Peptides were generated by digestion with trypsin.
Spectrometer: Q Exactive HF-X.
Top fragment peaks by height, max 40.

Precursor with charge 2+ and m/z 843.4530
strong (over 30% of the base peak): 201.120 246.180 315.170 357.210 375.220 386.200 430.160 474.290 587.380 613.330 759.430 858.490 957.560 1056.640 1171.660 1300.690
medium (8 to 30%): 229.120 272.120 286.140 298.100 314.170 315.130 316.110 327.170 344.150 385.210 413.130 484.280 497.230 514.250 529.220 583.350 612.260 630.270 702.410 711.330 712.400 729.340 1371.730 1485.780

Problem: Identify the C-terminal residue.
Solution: Lysine, K.

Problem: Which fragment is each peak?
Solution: 246.180 = y2 +VK, 375.220 = y3 +E, 474.290 = y4 +V, 587.380 = y5 +L, 702.410 = y6 +D, 759.430 = y7 +G, 858.490 = y8 +V, 957.560 = y9 +V, 1056.640 = y10 +V, 1171.660 = y11 +D, 1300.690 = y12 +E, 1371.730 = y13 +A, 1485.780 = y14 +N, 201.120 = b2 +SI, 315.170 = b3 +N, 386.200 = b4 +A, 630.270 = b6 +ED, 729.340 = b7 +V, 357.210 = y3-H2O, 497.230 = b5-H2O, 612.260 = b6-H2O, 711.330 = b7-H2O, 229.120 = int. DL, 286.140 = int. GDL, 314.170 = int. DVV, 315.130 = int. NAE, 385.210 = int. VGDL

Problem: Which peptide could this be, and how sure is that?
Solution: SINAEDVVVGDLVEVK (0.99)

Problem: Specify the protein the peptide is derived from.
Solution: Sodium/potassium-transporting ATPase subunit alpha-1 (Atp1a1, P06685), residues 179 to 194.

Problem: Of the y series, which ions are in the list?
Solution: y2, y3, y4, y5, y6, y7, y8, y9, y10, y11, y12, y13 and y14.

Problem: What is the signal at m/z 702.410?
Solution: m/z 702.410 is assigned as y6, that is, the last 6 residues (DLVEVK), charge 1+.